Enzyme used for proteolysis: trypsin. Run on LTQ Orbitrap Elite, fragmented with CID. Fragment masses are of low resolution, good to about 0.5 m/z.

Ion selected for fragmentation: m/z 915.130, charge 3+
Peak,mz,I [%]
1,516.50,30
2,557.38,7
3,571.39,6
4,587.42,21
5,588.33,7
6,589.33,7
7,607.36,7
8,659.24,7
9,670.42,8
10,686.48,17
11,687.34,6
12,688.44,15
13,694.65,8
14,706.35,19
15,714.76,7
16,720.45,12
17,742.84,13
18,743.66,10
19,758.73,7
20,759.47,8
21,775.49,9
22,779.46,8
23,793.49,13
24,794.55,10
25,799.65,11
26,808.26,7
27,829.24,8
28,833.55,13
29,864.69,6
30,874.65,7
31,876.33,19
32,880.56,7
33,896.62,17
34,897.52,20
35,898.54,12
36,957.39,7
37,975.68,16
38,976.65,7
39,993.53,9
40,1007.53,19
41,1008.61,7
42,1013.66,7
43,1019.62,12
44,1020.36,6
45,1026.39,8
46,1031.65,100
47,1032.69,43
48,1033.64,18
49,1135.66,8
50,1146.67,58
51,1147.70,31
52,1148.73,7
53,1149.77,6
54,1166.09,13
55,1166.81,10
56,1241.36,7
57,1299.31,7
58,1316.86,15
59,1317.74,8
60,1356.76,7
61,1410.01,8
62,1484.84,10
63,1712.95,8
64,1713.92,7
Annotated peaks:
587.42: y6
686.48: y7
833.55: y8
1031.65: y10
516.50: y10(2+)
1146.67: y11
1316.86: y13
694.65: y14(2+)
876.33: y17(2+)
1019.62: y20(2+)
607.36: b6
706.35: b7
793.49: b8
880.56: b9
993.53: b10
1356.76: b13
1484.84: b15
742.84: b15(2+)
799.65: b16(2+)
1712.95: b17
1299.31: b26(2+)
1013.66: y10-H2O
688.44: b7-H2O
775.49: b8-H2O
896.62: b18-H2O(2+)
588.33: y6 iso1
687.34: y7 iso1
1032.69: y10 iso1
1147.70: y11 iso1
1317.74: y13 iso1
1713.92: b17 iso1
Peptide candidates:
1) TTTTAMVSSIYAEAGLDPTFVNGGLVK, probability 99%
Formula: C121H195N29O41S; Intensity explained: 64%; Backbone bonds with an ion: 14 of 26; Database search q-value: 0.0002